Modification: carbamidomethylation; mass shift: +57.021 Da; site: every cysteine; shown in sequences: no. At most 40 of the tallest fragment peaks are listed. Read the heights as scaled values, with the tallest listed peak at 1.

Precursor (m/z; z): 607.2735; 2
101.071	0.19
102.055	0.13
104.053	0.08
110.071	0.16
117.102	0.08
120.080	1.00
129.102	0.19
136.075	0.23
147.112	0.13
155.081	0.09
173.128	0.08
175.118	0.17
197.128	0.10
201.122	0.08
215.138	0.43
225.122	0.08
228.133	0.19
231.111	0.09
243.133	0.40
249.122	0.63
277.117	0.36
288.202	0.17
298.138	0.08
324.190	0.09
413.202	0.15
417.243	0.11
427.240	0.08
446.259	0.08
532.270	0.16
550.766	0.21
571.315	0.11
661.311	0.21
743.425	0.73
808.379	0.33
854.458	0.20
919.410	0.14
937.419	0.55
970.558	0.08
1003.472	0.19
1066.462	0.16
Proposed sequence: FEEFEDELR (prob. 0.99)
Mods: none | Theoretical neutral mass: 1212.5299 Da | Precursor error: +2.1 ppm | Explained intensity: 58% | Bond coverage: 8 of 8 | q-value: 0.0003 | Source protein: Vesicle transport through interaction with t-SNAREs homolog 1B-like (LOC116302722, A0A6P8IM80) | Residues: 6-14 | Measured neutral mass: 1212.532 Da
Assigned peaks: 175.118 (y1), 288.202 (y2), 417.243 (y3), 532.270 (y4), 661.311 (y5), 808.379 (y6), 937.419 (y7), 1066.462 (y8), 277.117 (b2), 919.410 (y7-H2O), 249.122 (a2), 215.138 (internal-EL-CO), 225.122 (internal-EL-H2O), 243.133 (internal-EL), 102.055 (imm(E)), 120.080 (imm(F))

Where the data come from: The origin of the sample is Actinia fragacea. Sample details: extract: SDT buffer protein extract, trypsin digest. Proteins were proteolysed with trypsin. The instrument used was Q Exactive HF.